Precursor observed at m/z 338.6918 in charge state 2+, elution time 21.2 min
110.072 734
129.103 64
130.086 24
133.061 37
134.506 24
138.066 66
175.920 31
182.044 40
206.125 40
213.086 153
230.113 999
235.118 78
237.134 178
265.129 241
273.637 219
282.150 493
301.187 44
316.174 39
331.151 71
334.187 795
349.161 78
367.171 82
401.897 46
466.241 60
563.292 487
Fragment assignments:
133.061	y(1) +N
230.113	y(2) +P
367.171	y(3) +H
466.241	y(4) +V
563.292	y(5) +P
282.150	y(5)^2+
213.086	y(2)-17
349.161	y(3)-18
273.637	y(5)-17^2+
235.118	internal HP
237.134	internal VH
334.187	internal PVH
110.072	imm H
Possible peptides:
1) IPVHPN - 99%
Calculated mass: 675.3704 Da | Mass error: -2.0 ppm | Backbone bonds with an ion: 5 of 5 | Protein: Fumarate hydratase, mitochondrial (FH, P07954) | Measured neutral mass: 675.369 Da | Order not fixed by the main ion series: none

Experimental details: The biological material was derived from Homo sapiens. The experiment used HCD for fragmentation.